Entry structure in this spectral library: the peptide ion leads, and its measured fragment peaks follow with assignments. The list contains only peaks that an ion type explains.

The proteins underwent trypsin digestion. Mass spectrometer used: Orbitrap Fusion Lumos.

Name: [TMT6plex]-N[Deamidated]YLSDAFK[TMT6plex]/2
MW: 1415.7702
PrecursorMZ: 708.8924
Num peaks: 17
120.081 3 imm(F)
136.075 3 imm(Y)
230.170 59 intact tag
345.197 100 b1
376.275 33 y1
508.260 11 b2
523.344 14 y2
594.382 34 y3
621.341 6 b3
699.887 5 precursor-H2O++
796.440 16 y5
823.403 20 b5
894.441 6 b6
909.523 4 y6
1013.515 4 a7
1041.504 4 b7
1072.588 45 y7
ID confidence: almost certain, 99%

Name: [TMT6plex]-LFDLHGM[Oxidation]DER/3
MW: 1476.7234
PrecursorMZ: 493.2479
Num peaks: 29
110.071 42 imm(H)
112.087 2 imm(R-NH3)
120.081 4 imm(F)
175.119 16 y1
195.087 2 internal-HG
223.155 4 internal-LH-CO
230.170 28 intact tag
251.150 5 internal-LH
287.134 5 y2-NH3
304.161 56 y2
308.171 2 internal-LHG
315.259 6 a1
343.254 15 b1
348.656 9 y6-CH4SO++
380.655 4 y6++
419.188 4 y3
428.250 4 b5++
456.761 4 b6++
457.150 3 internal-HGM[Oxidation]D
471.915 4 precursor-CH4SO+++
490.322 10 b2
502.225 3 y4-CH4SO
559.246 43 y5-CH4SO
566.225 2 y4
605.349 100 b3
623.245 8 y5
690.439 6 a4
696.303 5 y6-CH4SO
718.433 27 b4
ID confidence: almost certain, 99%

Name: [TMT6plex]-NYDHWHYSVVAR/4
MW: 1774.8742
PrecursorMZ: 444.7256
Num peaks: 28
110.071 63 imm(H)
136.075 100 imm(Y)
158.092 12 y1-NH3
159.091 43 imm(W)
171.112 5 internal-VA
175.118 49 y1
187.107 10 internal-SV
229.129 22 y2-NH3
230.170 35 intact tag
246.156 27 y2
296.150 13 internal-HW-CO
316.217 8 a1
324.145 10 internal-HW
328.198 9 y3-NH3
344.213 24 b1
464.219 6 b5-H2O++
479.281 9 a2
507.276 14 b2
531.324 45 y5
541.753 17 b6++
622.303 80 b3
694.387 11 y6
731.367 13 a4
741.353 5 b4-H2O
759.362 82 b4
831.444 5 y7
917.444 17 a5
945.441 29 b5
ID confidence: almost certain, 99%